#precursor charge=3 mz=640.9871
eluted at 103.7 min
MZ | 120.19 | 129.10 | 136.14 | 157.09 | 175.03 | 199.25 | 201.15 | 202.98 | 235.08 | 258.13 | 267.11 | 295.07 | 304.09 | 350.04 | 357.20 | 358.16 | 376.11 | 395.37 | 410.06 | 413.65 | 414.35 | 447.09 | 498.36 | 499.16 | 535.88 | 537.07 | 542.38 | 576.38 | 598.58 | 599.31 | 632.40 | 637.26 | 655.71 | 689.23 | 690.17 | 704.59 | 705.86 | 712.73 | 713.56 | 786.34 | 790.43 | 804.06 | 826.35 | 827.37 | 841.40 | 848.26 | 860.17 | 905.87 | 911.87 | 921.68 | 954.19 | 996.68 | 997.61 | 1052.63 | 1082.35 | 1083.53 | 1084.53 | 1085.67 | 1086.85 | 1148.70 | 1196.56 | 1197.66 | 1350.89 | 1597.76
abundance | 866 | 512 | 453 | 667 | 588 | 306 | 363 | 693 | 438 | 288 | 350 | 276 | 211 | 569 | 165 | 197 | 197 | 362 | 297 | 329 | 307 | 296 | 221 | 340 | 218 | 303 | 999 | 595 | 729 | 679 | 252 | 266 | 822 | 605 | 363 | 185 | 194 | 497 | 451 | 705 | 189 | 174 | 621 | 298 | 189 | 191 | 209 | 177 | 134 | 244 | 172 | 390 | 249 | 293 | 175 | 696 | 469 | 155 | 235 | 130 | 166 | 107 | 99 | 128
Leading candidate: SDFFDLLSGLHLEGQSR
ID confidence: 0.99
PTMs: none | Calculated mass: 1919.9377 Da | Share of listed intensity explained: 51% | Bond coverage: 12 of 16 | Residues the ladder does not order: S1-D2, G9-L10, G14-S16
Peaks accounted for: imm(F) (120.19), y1-H2O (157.09), y1 (175.03), b2 (202.98), b3 (350.04), y7^2 (413.65), y4 (447.09), y9^2 (499.16), y10^2 (542.38), y5 (576.38), y11^2 (598.58), y12^2 (655.71), y6 (689.23), y13^2 (712.73), y14^2 (786.34), y7 (826.35), y7 iso1 (827.37), y15^2 (860.17), y10 (1083.53), y10 iso1 (1084.53), y11 (1196.56), y11 iso1 (1197.66)

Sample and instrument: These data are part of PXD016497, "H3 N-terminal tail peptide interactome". The sample was taken from Xenopus laevis. Streptavidin beads carrying biotinylated H3.3 tail peptides incubated with interphase or mitotic egg extracts, washed, on-bead trypsin/LysC digestion, C18 StageTip desalting; RSLCnano nanoLC coupled to an Orbitrap Fusion Tribrid; Sequest HF search (Proteome Discoverer). Sample conditions: material: egg extract; extract: biotinylated H3.3 N-terminal tail peptide pull-down, streptavidin beads. Digestion was done with trypsin. The experiment used HCD for fragmentation. MS2 resolution: low (0.5 m/z tolerance).